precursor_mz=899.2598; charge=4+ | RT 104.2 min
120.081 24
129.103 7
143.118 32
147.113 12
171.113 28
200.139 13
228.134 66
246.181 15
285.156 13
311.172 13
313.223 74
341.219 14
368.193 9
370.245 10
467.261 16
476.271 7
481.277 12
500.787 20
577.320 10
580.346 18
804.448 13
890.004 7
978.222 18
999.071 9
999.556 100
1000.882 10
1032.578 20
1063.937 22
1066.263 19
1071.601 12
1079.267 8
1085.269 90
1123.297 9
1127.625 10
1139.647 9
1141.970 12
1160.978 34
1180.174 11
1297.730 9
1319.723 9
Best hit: IGGIGTVPVGRVETGILRPGM(+15.99)VVTFAPVNITTEVK (prob. 90%)
Modified residues: oxidation on M21; Chemical formula: C161H273N43O47S; Error: +2.4 ppm; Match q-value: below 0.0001; Protein match: Elongation factor 1-alpha 2 (Eef1a2, P62631); Residues: 256-290; Protein's organism: Mus musculus; Precursor neutral mass: 3593.010 Da; Residues whose order the peaks leave open: P8-V23, T24-F25, P27-V28, N29-I30, T32-E33
Peak labels:
120.081 24 immonium F
129.103 7 y1-H2O
143.118 32 a2
147.113 12 y1
171.113 28 b2
200.139 13 a3
228.134 66 b3
246.181 15 y2
285.156 13 GGIG internal
311.172 13 PVN internal
313.223 74 a4
341.219 14 b4
368.193 9 unknown
370.245 10 unknown
467.261 16 unknown
476.271 7 y4
481.277 12 b6-H2O
500.787 20 y9^2+
577.320 10 y5
580.346 18 b7-H2O
804.448 13 y7
890.004 7 unknown
978.222 18 unknown
999.071 9 unknown
999.556 100 y28^3+
1000.882 10 unknown
1032.578 20 y29^3+
1063.937 22 unknown
1066.263 19 y30^3+
1071.601 12 y10
1079.267 8 unknown
1085.269 90 y31^3+
1123.297 9 unknown
1127.625 10 unknown
1139.647 9 unknown
1141.970 12 y33^3+
1160.978 34 y34^3+
1180.174 11 unknown
1297.730 9 b26^2+
1319.723 9 y12

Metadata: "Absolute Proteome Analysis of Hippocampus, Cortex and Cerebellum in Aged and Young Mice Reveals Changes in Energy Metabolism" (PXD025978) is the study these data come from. Source species: Mus musculus. Sample details: strain: C57BL/10J; extract: SDS lysate, MED FASP LysC and trypsin digest. The peptides come from proteins digested with trypsin. Fragmentation: HCD; instrument: Q Exactive HF.